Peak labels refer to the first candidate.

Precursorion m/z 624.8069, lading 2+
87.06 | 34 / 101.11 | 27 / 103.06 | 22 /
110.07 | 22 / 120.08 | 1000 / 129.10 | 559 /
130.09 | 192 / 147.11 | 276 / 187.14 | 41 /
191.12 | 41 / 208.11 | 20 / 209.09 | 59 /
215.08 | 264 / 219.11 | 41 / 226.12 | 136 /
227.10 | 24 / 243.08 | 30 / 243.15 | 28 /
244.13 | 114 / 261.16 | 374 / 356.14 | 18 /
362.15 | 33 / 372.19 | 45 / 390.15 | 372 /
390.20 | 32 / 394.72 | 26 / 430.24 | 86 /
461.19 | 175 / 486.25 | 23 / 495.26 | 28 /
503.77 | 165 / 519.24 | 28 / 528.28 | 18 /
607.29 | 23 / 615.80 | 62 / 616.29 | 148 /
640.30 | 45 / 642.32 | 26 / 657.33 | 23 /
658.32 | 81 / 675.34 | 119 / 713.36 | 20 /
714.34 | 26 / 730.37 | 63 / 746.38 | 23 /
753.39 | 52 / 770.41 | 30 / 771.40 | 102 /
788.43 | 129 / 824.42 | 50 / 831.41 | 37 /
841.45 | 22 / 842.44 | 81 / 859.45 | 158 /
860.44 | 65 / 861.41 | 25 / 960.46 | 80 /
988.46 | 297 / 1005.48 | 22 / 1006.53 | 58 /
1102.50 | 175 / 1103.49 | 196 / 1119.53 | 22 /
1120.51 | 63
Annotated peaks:
- y1, 147.11
- y2, 261.16
- y3, 390.20
- y4, 519.24
- y5, 675.34
- y6, 788.43
- y6(2+), 394.72
- y7(2+), 430.24
- y8, 1006.53
- y8(2+), 503.77
- b2, 243.08
- b3, 390.15
- b4, 461.19
- b6, 730.37
- b8, 988.46
- b9, 1102.50
- y1-18, 129.10
- y1-17, 130.09
- y2-18, 243.15
- y2-17, 244.13
- y3-18, 372.19
- y5-18, 657.33
- y5-17, 658.32
- y6-18, 770.41
- y6-17, 771.40
- y7-18, 841.45
- y7-17, 842.44
- y8-17(2+), 495.26
- a2, 215.08
- a3, 362.15
- a8, 960.46
- parent-18(2+), 615.80
- parent-17(2+), 616.29
- internal FA-28, 191.12
- internal FA, 219.11
- internal LREE, 528.28
- immonium N, 87.06
- immonium K, 101.11
- immonium F, 120.08
Assignment: C[Pyro-carbamidomethyl]VFALREENK (confidence 0.75); else none of these (confidence 0.25)
Precursor neutral mass: 1247.599 Da

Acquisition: Origin (species): Homo sapiens. The digestion used trypsin. The peptide ions were fragmented by HCD; the mass spectrometer was Q Exactive.